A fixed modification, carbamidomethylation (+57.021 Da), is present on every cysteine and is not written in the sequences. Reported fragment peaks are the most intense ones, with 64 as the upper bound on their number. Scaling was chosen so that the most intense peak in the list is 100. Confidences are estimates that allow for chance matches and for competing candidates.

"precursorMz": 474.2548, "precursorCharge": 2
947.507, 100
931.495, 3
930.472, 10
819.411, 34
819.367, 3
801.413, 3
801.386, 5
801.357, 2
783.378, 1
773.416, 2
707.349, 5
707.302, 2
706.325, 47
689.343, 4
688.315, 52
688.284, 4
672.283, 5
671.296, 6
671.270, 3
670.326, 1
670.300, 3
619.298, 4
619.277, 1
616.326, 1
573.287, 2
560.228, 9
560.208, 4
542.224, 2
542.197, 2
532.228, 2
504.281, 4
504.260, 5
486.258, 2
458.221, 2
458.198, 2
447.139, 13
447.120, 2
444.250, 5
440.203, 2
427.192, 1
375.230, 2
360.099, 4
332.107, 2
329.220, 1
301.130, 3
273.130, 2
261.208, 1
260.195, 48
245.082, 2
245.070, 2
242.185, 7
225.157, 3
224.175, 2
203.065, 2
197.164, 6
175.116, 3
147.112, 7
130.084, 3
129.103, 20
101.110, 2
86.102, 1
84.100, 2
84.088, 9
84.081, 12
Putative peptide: KLSDEDIK [high, 99%]
Mods: none | Formula: C40H70N10O16 | Theoretical neutral mass: 946.4971 Da | Organism: Helicobacter pylori | Precursor neutral mass: 946.495 Da | Order not shown by the fragments: none
Ions assigned:
K-NH3 immonium: 84.081
y1-H2O: 129.103
y1-NH3: 130.084
y1: 147.112
internal SD: 203.065
b2-H2O: 224.175
b2-NH3: 225.157
b2: 242.185
y2: 260.195
b3: 329.220
internal SDE: 332.107
y3: 375.230
b4: 444.250
internal SDED: 447.139
y4-H2O: 486.258
y4: 504.260
b5: 573.287
y5: 619.298
b6-H2O: 670.300
b6-NH3: 671.296
b6: 688.315
y6: 706.325
b7-H2O: 783.378
b7: 801.386
y7: 819.411
parent: 947.507

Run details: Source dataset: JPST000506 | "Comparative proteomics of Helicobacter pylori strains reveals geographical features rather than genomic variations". Conditions of this sample: organism: Helicobacter pylori. Enzyme: trypsin.